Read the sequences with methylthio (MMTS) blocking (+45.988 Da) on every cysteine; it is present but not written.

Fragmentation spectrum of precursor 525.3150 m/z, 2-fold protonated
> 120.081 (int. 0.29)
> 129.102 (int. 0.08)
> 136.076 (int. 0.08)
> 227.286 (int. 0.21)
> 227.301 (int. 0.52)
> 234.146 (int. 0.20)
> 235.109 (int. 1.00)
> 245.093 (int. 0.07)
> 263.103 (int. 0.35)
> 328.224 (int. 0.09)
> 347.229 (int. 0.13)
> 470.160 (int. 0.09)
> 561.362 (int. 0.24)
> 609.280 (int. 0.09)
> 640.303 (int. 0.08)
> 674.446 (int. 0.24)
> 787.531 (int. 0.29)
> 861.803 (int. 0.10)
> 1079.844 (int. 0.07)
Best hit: DFLLTLLSK - confident, 99%
Mods: none; Precursor mass error: -1.3 ppm; Intensity explained: 71%; Neutral mass: 1048.615 Da
Matched peaks:
mz,ion
234.146,y2
347.229,y3
561.362,y5
674.446,y6
787.531,y7
263.103,b2
129.102,y1-H2O
245.093,b2-H2O
235.109,a2
328.224,int. LLT
120.081,immonium F

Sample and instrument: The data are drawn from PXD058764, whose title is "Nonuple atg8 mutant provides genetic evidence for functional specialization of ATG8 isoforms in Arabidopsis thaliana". The sample derives from Arabidopsis thaliana. The study tests whether the nine ATG8 isoforms of Arabidopsis thaliana have specialised functions, using a nonuple atg8 mutant complemented with single isoforms. Proximity labelling proteomics (TurboID fused to ATG8A or ATG8H, with TurboID alone as control) in seedlings under nitrogen starvation or control medium identifies isoform-specific interactors. Recorded for this sample: strain: Col-0; material: seedlings, 7-day-old; extract: streptavidin pull-down of biotinylated proteins, on-bead trypsin digest. The sample was digested using trypsin. Fragmentation: HCD; instrument: Orbitrap Exploris 480.